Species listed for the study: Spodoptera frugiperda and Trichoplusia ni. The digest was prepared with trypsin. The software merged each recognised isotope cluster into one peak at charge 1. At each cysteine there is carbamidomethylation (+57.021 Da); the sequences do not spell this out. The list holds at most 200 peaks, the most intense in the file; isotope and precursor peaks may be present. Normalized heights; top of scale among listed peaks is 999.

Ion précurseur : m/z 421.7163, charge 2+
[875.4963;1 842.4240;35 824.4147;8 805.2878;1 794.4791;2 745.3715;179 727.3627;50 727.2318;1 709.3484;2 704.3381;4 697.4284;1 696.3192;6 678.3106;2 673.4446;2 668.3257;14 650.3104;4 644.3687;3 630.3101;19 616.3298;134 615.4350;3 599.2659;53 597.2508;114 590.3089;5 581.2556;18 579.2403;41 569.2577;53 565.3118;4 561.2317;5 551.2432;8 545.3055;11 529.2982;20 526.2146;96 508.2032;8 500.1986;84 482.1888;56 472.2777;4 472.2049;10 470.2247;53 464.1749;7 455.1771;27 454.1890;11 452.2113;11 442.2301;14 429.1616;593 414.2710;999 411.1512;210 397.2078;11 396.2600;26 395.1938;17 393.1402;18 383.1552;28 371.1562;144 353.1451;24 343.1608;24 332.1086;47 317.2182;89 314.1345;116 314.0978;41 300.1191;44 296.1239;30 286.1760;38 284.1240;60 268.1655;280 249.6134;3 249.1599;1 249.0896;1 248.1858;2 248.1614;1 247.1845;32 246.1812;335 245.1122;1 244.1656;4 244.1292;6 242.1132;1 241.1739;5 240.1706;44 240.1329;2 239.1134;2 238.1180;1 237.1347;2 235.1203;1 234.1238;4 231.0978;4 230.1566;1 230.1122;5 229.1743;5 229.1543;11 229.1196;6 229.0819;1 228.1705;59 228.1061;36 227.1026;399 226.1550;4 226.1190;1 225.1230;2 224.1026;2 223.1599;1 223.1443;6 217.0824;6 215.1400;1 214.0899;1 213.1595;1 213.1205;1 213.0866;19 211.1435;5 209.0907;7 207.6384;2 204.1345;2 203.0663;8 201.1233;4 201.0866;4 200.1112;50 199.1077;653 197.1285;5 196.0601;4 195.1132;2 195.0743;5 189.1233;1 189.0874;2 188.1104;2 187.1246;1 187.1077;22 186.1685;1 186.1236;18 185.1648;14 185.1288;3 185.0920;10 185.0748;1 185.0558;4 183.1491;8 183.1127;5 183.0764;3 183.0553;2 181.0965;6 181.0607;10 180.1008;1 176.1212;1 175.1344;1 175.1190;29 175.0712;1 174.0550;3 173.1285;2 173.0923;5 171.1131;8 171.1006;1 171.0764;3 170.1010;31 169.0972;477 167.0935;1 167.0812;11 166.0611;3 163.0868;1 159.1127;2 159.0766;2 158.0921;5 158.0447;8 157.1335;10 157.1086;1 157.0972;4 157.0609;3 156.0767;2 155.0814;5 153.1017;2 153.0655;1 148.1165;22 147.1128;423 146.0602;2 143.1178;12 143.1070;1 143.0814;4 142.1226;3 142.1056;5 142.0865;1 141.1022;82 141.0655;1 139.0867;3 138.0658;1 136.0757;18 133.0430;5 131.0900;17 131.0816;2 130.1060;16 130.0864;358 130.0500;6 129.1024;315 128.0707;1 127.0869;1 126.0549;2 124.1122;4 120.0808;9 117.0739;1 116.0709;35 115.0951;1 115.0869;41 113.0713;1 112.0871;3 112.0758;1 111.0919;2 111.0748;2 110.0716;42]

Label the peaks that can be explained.
129.1024 is y(1)-H2O, 130.0864 is y(1)-NH3, 130.1060 is y(1)-H2O iso1, 131.0900 is y(1)-NH3 iso1, 141.1022 is internal PA-CO, 142.1056 is internal PA-CO iso1, 143.1070 is internal PA-CO iso2, 143.1178 is internal AV-CO, 147.1128 is y(1), 148.1165 is y(1) iso1, 169.0972 is internal PA, 170.1010 is internal PA iso1, 171.1131 is internal AV, 175.0712 is internal SD-CO, 185.0558 is internal SD-H2O, 185.0920 is internal DP-CO, 189.0874 is internal ES-CO, 199.1077 is a(2), 200.1112 is a(2) iso1, 203.0663 is internal SD, 207.6384 is y(4)(2+), 209.0907 is b(2)-H2O, 213.0866 is internal DP, 214.0899 is internal DP iso1, 217.0824 is internal ES, 227.1026 is b(2), 228.1061 is b(2) iso1, 228.1705 is y(2)-H2O, 229.1543 is y(2)-NH3, 230.1566 is y(2)-NH3 iso1, 246.1812 is y(2), 247.1845 is y(2) iso1, 248.1858 is y(2) iso2, 268.1655 is internal PAV, 284.1240 is internal DPA, 296.1239 is b(3)-H2O, 300.1191 is internal SDP, 314.0978 is internal ESD-H2O, 314.1345 is b(3), 317.2182 is y(3), 332.1086 is internal ESD, 371.1562 is internal SDPA, 396.2600 is y(4)-H2O, 411.1512 is b(4)-H2O, 414.2710 is y(4), 429.1616 is b(4), 508.2032 is b(5)-H2O, 526.2146 is b(5), 529.2982 is y(5), 569.2577 is a(6), 579.2403 is b(6)-H2O, 597.2508 is b(6), 616.3298 is y(6), 668.3257 is a(7), 678.3106 is b(7)-H2O, 696.3192 is b(7), 727.3627 is y(7)-H2O, 745.3715 is y(7), 842.4240 is precursor

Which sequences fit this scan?
PESDPAVK - 0.99

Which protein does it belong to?
LOW QUALITY PROTEIN: 60S ribosomal protein L4 (LOC118281114, A0A9R0F2P5, Spodoptera frugiperda), residues 361 to 368.